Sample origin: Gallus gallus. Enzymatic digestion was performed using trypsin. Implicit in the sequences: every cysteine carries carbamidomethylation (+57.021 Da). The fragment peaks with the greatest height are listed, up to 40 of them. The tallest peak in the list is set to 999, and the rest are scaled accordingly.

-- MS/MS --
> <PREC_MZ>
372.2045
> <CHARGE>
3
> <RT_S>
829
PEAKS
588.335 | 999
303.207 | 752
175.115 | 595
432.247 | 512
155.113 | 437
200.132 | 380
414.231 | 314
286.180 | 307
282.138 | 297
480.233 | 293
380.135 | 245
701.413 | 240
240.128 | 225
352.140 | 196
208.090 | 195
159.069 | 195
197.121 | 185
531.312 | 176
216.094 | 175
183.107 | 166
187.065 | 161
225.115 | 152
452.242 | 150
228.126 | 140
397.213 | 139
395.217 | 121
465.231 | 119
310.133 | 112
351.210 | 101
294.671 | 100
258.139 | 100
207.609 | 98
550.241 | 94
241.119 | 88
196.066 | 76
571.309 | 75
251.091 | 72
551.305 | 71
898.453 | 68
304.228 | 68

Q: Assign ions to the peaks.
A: 588.335 [y5], 303.207 [y2], 175.115 [y1], 432.247 [y3], 200.132 [a2], 414.231 [y3-H2O], 286.180 [y2-NH3], 701.413 [y6], 240.128 [internal EK-H2O], 159.069 [internal GE-CO], 531.312 [y4], 187.065 [internal GE], 228.126 [b2], 351.210 [y6++], 294.671 [y5++], 258.139 [internal EK], 571.309 [y5-NH3]

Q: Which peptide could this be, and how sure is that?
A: NIGELGVEKR [high, 99%]

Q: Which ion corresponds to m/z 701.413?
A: Identity of m/z 701.413: y6 - the last 6 residues (LGVEKR), charge 1+.

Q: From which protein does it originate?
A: Vitellogenin-2 (VTG2, P02845), residues 919 to 928; number of other genes with the same peptide: 1.

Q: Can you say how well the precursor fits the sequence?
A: m/z (calc) = 372.2120; error = -20.2 ppm.